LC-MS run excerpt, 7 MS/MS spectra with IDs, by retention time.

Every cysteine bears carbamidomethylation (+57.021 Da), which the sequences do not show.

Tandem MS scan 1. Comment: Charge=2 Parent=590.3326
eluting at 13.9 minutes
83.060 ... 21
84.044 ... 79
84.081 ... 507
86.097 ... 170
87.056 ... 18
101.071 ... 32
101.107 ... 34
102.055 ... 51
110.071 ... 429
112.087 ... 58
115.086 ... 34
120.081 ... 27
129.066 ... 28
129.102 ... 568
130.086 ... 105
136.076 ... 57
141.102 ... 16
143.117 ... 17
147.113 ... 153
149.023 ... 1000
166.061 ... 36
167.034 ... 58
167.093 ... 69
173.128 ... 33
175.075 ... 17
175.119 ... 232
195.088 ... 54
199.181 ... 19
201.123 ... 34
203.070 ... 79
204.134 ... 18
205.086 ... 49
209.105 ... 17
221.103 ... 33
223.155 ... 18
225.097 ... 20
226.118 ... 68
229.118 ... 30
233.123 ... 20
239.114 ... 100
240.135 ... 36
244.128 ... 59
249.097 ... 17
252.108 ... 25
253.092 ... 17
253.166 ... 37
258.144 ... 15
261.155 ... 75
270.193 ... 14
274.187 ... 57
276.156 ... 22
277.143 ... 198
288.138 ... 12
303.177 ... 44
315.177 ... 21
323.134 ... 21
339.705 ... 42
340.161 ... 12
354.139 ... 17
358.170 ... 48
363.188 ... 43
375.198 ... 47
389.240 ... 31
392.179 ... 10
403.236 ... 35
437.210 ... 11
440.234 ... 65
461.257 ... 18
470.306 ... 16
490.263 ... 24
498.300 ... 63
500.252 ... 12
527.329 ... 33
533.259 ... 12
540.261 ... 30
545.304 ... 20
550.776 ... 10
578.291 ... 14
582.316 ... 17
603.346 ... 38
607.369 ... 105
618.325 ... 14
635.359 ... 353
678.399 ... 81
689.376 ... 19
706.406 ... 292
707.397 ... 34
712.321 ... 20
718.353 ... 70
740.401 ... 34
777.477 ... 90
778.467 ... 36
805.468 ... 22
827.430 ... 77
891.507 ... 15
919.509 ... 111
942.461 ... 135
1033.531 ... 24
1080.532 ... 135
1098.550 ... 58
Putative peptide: LRVEHAVNNK [0.99]
Modified residues: none
Elemental formula: C50H86N18O15
Calculated mass: 1178.6520 Da
Ions assigned: 84.044 = imm. E-H2O; 84.081 = imm. K-NH3; 86.097 = imm. L/I; 87.056 = imm. N; 101.107 = imm. K; 102.055 = imm. E; 110.071 = imm. H; 112.087 = imm. R-NH3; 129.102 = y1-H2O; 130.086 = y1-NH3; 147.113 = y1; 244.128 = y2-NH3; 253.166 = b2-NH3; 261.155 = y2; 270.193 = b2; 358.170 = y3-NH3; 375.198 = y3; 403.236 = b7++; 437.210 = int(VEHA); 470.306 = a4; 498.300 = b4; 545.304 = y5; 607.369 = a5; 635.359 = b5; 678.399 = a6; 689.376 = b6-NH3; 706.406 = b6; 805.468 = b7; 919.509 = b8

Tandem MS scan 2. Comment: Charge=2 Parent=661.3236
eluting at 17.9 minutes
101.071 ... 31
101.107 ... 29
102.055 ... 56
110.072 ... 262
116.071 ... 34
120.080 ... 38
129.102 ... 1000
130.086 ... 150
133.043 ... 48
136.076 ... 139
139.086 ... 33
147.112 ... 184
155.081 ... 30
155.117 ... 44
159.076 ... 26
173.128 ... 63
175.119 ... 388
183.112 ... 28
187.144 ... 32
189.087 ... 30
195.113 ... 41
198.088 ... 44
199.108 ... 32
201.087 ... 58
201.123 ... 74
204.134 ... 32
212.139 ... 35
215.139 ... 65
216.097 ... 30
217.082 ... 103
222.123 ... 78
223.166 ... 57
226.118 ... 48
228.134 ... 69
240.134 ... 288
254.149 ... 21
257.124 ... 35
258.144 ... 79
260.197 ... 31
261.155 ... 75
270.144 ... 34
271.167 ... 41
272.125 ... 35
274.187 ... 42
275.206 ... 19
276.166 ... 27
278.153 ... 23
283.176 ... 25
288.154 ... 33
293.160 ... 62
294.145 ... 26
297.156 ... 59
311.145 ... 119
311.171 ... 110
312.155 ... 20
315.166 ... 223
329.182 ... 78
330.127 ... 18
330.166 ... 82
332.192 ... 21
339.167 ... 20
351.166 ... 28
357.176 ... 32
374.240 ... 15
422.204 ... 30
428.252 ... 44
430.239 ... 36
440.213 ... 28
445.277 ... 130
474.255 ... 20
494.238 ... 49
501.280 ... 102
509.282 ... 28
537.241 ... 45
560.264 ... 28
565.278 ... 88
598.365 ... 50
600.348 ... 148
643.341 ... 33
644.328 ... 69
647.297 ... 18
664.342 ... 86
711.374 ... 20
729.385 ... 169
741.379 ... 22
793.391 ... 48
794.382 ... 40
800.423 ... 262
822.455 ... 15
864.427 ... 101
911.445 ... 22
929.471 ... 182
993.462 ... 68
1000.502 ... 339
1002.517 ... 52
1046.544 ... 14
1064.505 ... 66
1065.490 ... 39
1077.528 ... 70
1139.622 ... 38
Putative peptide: EKAEAEVAAM(ox)TR [0.99]
Modified residues: oxidation on M10
Elemental formula: C53H92N16O21S
Calculated mass: 1320.6344 Da
Ions assigned: 101.107 = imm. K; 102.055 = a1; 175.119 = y1; 240.134 = b2-H2O; 258.144 = b2; 272.125 = int(AEA); 276.166 = y2; 311.171 = b3-H2O; 312.155 = b3-NH3; 329.182 = b3; 330.127 = int(EAE); 430.239 = y4-CH4SO; 440.213 = b4-H2O; 494.238 = y4; 501.280 = y5-CH4SO; 565.278 = y5; 600.348 = y6-CH4SO; 664.342 = y6; 729.385 = y7-CH4SO; 793.391 = y7; 800.423 = y8-CH4SO; 864.427 = y8; 929.471 = y9-CH4SO; 993.462 = y9; 1000.502 = y10-CH4SO; 1064.505 = y10

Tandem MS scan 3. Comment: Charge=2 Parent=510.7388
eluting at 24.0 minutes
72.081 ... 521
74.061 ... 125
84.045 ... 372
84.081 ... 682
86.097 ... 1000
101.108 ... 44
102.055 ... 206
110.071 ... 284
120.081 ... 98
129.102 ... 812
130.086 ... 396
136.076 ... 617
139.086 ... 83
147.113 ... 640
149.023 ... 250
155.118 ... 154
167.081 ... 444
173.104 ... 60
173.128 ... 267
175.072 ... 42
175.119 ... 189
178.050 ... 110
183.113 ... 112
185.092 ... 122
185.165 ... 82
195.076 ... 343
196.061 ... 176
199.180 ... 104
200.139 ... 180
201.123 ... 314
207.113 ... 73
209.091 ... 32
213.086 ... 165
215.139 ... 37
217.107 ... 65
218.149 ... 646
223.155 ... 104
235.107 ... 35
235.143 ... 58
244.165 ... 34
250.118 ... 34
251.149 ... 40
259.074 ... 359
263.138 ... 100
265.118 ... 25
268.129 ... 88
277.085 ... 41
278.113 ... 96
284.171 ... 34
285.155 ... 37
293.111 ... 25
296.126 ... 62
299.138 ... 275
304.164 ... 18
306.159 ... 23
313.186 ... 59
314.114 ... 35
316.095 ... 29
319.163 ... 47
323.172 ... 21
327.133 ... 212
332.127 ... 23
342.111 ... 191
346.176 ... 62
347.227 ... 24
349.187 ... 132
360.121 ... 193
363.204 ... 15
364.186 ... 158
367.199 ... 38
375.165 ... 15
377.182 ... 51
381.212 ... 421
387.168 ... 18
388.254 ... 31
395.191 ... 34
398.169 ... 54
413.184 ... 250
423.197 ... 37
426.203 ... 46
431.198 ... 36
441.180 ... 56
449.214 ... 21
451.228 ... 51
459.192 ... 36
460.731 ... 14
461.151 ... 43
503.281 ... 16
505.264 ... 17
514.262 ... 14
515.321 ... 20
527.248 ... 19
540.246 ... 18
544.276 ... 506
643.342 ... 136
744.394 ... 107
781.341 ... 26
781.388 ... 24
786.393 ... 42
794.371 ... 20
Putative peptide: EM(ox)TVYYAK [0.99]
Modified residues: oxidation on M2
Elemental formula: C46H69N9O15S
Calculated mass: 1019.4634 Da
Ions assigned: 72.081 = imm. V; 74.061 = imm. T; 84.045 = imm. E-H2O; 84.081 = imm. K-NH3; 101.108 = imm. K; 102.055 = a1; 129.102 = y1-H2O; 130.086 = y1-NH3; 136.076 = imm. Y; 147.113 = y1; 200.139 = y2-H2O; 201.123 = y2-NH3; 213.086 = b2-CH4SO; 218.149 = y2; 259.074 = b2-H2O; 277.085 = b2; 360.121 = b3-H2O; 363.204 = y3-H2O; 364.186 = y3-NH3; 381.212 = y3; 398.169 = int(YYA); 426.203 = int(VYY); 459.192 = b4-H2O; 527.248 = y4-NH3; 544.276 = y4; 643.342 = y5; 744.394 = y6

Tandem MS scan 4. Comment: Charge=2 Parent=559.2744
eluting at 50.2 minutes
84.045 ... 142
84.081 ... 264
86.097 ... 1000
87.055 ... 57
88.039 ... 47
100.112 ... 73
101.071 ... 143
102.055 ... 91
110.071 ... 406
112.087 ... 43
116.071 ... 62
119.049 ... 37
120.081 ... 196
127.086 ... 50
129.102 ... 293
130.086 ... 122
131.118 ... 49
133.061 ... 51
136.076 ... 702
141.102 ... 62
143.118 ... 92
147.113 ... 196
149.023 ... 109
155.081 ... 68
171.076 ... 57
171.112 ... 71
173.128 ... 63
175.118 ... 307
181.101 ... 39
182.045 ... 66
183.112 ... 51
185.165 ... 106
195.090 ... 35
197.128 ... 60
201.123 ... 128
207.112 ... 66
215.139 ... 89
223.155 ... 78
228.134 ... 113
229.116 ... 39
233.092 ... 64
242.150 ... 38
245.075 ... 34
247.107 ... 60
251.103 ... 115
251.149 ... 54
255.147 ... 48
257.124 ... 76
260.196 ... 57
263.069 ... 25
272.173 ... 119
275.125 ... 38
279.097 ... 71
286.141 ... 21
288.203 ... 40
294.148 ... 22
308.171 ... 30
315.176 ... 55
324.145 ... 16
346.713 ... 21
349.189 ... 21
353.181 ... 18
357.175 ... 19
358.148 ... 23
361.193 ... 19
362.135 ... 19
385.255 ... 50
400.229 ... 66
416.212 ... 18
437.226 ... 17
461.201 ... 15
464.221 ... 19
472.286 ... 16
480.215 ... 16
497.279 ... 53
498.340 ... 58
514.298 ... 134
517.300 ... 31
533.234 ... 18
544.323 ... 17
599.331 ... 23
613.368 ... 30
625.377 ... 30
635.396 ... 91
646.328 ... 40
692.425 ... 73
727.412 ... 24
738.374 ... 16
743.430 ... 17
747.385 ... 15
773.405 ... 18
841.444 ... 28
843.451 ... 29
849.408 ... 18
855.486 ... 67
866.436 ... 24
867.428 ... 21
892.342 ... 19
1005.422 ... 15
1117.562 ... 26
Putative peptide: DM(ox)YGHILPR [0.99]
Modified residues: oxidation on M2
Elemental formula: C49H76N14O14S
Calculated mass: 1116.5386 Da
Ions assigned: 86.097 = imm. L/I; 88.039 = a1; 110.071 = imm. H; 112.087 = imm. R-NH3; 136.076 = imm. Y; 175.118 = y1; 255.147 = y2-NH3; 263.069 = b2; 272.173 = y2; 308.171 = int(GHI); 346.713 = y6++; 358.148 = b6-H2O++; 362.135 = b3-CH4SO; 385.255 = y3; 498.340 = y4; 635.396 = y5; 692.425 = y6; 855.486 = y7

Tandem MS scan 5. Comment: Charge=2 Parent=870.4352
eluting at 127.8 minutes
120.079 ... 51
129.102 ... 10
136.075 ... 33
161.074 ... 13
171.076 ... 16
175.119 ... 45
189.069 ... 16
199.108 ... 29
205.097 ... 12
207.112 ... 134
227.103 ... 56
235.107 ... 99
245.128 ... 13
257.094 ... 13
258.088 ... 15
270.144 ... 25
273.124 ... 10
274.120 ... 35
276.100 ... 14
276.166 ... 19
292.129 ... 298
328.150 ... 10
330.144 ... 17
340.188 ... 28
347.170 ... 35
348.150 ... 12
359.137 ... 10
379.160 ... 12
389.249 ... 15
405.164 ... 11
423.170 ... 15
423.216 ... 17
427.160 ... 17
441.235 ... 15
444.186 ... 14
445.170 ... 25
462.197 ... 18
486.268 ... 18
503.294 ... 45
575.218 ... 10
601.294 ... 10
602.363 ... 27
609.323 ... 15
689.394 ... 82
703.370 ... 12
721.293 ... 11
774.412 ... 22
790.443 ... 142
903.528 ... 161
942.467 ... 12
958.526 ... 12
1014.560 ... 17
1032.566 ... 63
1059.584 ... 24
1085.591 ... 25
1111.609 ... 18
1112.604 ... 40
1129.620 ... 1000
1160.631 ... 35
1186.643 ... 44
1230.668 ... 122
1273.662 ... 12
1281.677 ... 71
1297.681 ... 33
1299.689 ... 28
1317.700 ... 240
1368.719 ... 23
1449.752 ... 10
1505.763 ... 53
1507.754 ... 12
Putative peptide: SFGMSTPELTSVNLTR [0.99]
Modified residues: none
Elemental formula: C74H122N20O26S
Calculated mass: 1738.8560 Da
Ions assigned: 120.079 = imm. F; 161.074 = int(GM-CO); 175.119 = y1; 189.069 = int(GM); 199.108 = int(TP); 205.097 = int(FG); 207.112 = a2; 227.103 = int(PE); 235.107 = b2; 274.120 = b3-H2O; 276.100 = int(GMS); 276.166 = y2; 292.129 = b3; 328.150 = int(TPE); 340.188 = int(PEL); 389.249 = y3; 423.170 = b4; 441.235 = int(TPEL); 486.268 = y4-NH3; 503.294 = y4; 602.363 = y5; 689.394 = y6; 790.443 = y7; 903.528 = y8; 1014.560 = y9-H2O; 1032.566 = y9; 1111.609 = y10-H2O; 1129.620 = y10; 1230.668 = y11; 1299.689 = y12-H2O; 1317.700 = y12; 1505.763 = y14

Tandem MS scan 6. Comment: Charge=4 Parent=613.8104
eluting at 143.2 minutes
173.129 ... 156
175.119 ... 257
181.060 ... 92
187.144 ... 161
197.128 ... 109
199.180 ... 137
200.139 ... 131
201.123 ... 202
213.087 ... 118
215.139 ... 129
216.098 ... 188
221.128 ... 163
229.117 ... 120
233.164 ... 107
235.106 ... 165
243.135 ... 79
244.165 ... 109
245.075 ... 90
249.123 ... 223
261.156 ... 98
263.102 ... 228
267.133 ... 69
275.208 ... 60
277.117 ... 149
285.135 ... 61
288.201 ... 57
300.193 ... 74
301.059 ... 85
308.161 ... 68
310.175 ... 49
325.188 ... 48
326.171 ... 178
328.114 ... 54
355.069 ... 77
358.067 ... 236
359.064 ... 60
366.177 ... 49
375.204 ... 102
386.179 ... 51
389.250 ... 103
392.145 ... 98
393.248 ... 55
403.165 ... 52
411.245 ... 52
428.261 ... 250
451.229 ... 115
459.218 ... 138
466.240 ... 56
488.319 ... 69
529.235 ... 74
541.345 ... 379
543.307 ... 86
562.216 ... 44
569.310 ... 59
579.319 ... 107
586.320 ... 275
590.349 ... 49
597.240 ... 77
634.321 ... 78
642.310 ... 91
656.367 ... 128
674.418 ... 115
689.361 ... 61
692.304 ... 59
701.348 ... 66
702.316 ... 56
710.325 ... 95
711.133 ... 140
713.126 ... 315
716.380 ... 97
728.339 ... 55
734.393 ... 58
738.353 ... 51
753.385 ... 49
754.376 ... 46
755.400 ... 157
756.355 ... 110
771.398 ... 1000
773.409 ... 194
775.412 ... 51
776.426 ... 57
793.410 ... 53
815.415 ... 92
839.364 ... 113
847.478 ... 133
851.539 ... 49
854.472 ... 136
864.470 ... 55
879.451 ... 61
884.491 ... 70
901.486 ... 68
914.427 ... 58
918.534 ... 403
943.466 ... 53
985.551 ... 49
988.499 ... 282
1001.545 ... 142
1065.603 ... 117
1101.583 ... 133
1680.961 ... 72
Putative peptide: FDESTVQNDITHFPFSVVNKK [0.90]
Modified residues: none
Elemental formula: C111H166N28O35
Calculated mass: 2451.2070 Da
Ions assigned: 235.106 = a2; 263.102 = b2; 275.208 = y2; 389.250 = y3; 392.145 = b3; 411.245 = y7++; 488.319 = y4; 562.216 = b5-H2O; 674.418 = y6; 918.534 = y8; 1065.603 = y9

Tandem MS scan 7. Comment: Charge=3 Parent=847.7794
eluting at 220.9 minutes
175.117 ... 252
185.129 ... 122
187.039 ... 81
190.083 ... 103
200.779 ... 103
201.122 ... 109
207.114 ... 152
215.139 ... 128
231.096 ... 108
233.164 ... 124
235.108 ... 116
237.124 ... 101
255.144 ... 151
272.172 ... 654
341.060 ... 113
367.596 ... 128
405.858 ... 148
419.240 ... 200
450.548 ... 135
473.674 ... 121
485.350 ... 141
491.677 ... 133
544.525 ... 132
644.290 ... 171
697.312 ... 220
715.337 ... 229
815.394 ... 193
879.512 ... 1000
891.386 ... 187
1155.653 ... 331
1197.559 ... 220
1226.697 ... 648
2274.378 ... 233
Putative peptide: ELQGTDAVISDSVAYITFVLFPR [0.90]
Modified residues: none
Elemental formula: C117H181N27O36
Calculated mass: 2540.3163 Da
Ions assigned: 175.117 = y1; 201.122 = int(IS); 207.114 = int(AY-CO); 215.139 = a2; 235.108 = int(AY); 255.144 = y2-NH3; 272.172 = y2; 419.240 = y3; 644.290 = b6; 697.312 = b7-H2O; 715.337 = b7; 879.512 = y7; 1155.653 = y9; 1226.697 = y10

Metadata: Derived from Schistosoma mansoni. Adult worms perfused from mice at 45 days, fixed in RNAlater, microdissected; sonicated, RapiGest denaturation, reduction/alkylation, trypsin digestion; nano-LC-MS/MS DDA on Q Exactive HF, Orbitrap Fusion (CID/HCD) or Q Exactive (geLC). The proteins were cleaved with trypsin.